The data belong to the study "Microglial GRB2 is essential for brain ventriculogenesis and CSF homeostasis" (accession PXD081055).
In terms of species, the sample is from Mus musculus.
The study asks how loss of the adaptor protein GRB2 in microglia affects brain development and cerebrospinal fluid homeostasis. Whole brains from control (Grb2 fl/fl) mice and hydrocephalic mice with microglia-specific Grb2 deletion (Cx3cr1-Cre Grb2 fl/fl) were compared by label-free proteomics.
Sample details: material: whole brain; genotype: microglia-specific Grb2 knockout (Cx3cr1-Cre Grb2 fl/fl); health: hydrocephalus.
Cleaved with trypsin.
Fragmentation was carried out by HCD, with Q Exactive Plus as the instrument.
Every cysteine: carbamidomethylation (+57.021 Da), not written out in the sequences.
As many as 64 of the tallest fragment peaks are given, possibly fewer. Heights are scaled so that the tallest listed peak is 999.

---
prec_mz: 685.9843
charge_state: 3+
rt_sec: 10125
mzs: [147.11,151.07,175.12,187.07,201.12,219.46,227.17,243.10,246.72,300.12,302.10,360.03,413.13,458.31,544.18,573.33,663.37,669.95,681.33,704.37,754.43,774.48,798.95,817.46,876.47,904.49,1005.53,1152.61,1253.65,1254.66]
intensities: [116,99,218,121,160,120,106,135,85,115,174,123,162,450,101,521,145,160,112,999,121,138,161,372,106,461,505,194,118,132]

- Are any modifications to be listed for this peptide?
  Yes. Modification list: acetylation on the N-terminus.

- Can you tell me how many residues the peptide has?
  18 amino acid residues.

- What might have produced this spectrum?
  [Acetyl]-AEGEDMQTFTSIMDALVR 0.99

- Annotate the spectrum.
  175.12 = y1 | 458.31 = y4 | 573.33 = y5 | 704.37 = y6 | 817.46 = y7 | 904.49 = y8 | 1005.53 = y9 | 1152.61 = y10 | 1253.65 = y11 | 243.10 = b2 | 300.12 = b3 | 544.18 = b5 | 187.07 = int. EG | 201.12 = int. SI | 302.10 = int. GED | 1254.66 = y11 isotope

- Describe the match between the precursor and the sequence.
  Calculation gives m/z 685.9836, hence an error of +1.1 ppm.

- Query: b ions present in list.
  b2, b3 and b5.

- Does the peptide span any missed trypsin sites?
  None were missed.